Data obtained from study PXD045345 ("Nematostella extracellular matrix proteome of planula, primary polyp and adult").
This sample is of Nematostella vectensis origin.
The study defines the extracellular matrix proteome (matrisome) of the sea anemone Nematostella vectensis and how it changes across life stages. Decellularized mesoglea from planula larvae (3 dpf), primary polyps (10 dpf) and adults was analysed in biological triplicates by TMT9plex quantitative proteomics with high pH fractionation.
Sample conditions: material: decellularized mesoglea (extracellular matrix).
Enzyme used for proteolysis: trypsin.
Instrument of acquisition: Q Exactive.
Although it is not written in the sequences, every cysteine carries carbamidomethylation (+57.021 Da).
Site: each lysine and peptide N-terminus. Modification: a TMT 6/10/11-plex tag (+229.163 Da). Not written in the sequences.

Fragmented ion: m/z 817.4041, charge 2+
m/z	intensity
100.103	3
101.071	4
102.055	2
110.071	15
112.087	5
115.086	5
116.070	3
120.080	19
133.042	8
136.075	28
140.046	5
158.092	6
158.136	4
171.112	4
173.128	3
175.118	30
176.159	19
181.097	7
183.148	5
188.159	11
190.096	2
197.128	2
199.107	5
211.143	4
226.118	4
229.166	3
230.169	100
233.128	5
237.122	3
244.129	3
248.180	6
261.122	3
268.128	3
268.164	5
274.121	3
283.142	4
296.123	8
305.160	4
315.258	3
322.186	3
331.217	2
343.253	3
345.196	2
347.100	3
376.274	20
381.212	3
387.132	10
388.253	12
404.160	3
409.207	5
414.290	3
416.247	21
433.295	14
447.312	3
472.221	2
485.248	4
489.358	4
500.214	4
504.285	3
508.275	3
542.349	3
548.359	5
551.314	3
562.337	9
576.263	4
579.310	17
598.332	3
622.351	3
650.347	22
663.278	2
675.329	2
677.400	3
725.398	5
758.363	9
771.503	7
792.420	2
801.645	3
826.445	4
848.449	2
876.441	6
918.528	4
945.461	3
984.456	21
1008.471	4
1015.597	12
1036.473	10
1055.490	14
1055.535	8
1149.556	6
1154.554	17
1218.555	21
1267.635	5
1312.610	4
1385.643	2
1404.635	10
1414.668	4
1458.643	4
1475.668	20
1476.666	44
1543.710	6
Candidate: WYAPECIYFR
ID confidence: 0.99
Other possibilities: none
Modified residues: only the fixed ones | Theoretical neutral mass: 1632.7962 Da | Precursor mass error: -1.5 ppm | Measured neutral mass: 1632.794 Da | Order not fixed by the main ion series: P4-E5
Interpreted peaks:
| m/z | ion |
|---|---|
| 230.169 | tag ion |
| 175.118 | y(1) |
| 136.075 | imm(Y) |
| 650.347 | b(3) |
| 416.247 | b(1) |
| 1218.555 | y(9) |
| 984.456 | y(7) |
| 120.080 | imm(F) |
| 579.310 | b(2) |
| 1055.490 | y(8) |
| 388.253 | a(1) |
| 1036.473 | b(6) |
| 387.132 | internal PEC |
| 758.363 | y(5) |
| 133.042 | imm(C(cam)) |
| 876.441 | b(5) |
| 158.092 | y(1)-NH3 |
| 1149.556 | b(7) |
| 112.087 | imm(R-NH3) |
| 305.160 | y(2)-NH3 |
| 1008.471 | a(6) |
| 500.214 | internal PECI |
| 1312.610 | b(8) |
| 485.248 | y(3) |
| 551.314 | a(2) |
| 598.332 | y(4) |
| 622.351 | a(3) |
| 322.186 | y(2) |
| 663.278 | internal PECIY |
| 102.055 | imm(E) |
| 848.449 | a(5) |